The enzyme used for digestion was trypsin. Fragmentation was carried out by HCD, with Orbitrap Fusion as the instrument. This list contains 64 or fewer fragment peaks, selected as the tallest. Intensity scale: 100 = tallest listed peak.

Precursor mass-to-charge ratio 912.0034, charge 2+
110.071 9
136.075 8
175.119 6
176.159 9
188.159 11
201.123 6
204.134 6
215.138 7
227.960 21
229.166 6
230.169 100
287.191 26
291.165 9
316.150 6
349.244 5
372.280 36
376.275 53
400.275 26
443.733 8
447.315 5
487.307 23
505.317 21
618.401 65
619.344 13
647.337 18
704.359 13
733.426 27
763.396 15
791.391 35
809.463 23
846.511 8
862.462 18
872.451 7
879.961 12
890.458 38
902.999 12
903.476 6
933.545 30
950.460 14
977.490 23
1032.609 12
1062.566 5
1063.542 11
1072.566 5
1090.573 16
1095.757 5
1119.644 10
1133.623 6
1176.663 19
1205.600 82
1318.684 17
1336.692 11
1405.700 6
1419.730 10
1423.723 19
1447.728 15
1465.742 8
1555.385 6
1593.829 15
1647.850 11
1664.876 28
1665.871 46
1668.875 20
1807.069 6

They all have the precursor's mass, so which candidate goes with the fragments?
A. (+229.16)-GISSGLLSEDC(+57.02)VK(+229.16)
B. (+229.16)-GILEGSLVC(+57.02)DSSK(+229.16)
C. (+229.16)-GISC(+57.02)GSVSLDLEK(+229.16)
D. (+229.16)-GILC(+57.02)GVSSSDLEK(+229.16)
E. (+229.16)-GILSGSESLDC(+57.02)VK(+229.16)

(+229.16)-GISC(+57.02)GSVSLDLEK(+229.16), candidate C. Totals of matched b and y ions: 7 for A, 5 for B, 23 for C, 11 for D and 5 for E.

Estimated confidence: almost certain
Matched peaks:
376.275 → y1
505.317 → y2
618.401 → y3
733.426 → y4
846.511 → y5
933.545 → y6
1032.609 → y7
1119.644 → y8
1176.663 → y9
1336.692 → y10
1423.723 → y11
287.191 → b1
400.275 → b2
487.307 → b3
647.337 → b4
704.359 → b5
791.391 → b6
890.458 → b7
977.490 → b8
1090.573 → b9
1205.600 → b10
1318.684 → b11
1447.728 → b12
872.451 → b7-H2O
1072.566 → b9-H2O
372.280 → a2
619.344 → a4
763.396 → a6
862.462 → a7
1419.730 → a12
902.999 → precursor-H2O^2+
201.123 → IS internal
316.150 → SLD internal
230.169 → whole tag